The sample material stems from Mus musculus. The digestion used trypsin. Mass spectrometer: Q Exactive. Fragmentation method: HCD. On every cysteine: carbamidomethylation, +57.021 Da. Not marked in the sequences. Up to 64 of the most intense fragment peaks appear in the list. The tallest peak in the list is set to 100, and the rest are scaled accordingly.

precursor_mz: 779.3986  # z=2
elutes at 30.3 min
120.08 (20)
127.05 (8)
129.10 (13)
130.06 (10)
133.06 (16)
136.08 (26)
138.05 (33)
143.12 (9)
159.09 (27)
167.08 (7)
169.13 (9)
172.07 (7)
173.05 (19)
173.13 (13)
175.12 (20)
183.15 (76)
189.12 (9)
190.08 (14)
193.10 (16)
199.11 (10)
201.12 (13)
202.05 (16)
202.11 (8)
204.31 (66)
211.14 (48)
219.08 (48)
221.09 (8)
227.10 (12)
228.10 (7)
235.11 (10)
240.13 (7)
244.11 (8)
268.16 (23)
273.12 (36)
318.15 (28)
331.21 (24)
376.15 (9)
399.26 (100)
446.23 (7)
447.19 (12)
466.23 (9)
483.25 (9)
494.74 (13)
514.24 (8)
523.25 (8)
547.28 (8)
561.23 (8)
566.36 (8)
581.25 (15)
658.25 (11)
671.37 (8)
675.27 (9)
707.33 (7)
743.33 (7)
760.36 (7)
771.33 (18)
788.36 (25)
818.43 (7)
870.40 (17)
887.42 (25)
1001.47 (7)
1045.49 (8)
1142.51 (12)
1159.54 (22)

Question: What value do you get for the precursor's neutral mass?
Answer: It comes to 1556.783 Da, via (m/z − 1.00728) × 2.

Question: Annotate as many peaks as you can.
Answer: y2 (189.12); b2 (219.08); PLG internal (268.16); TGN internal (273.12); b3 (318.15); M[Oxidation]VE internal (376.15); y4 (399.26); b4 (447.19); b5 (561.23); b7-NH3 (658.25); y7 (671.37); b7 (675.27); a8 (760.36); b8-NH3 (771.33); b8 (788.36); b9-NH3 (870.40); b9 (887.42); b11 (1045.49); b12-NH3 (1142.51); b12 (1159.54)

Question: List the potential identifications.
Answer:
1) AM[Oxidation]VENGGLVTGNPLGI, 99%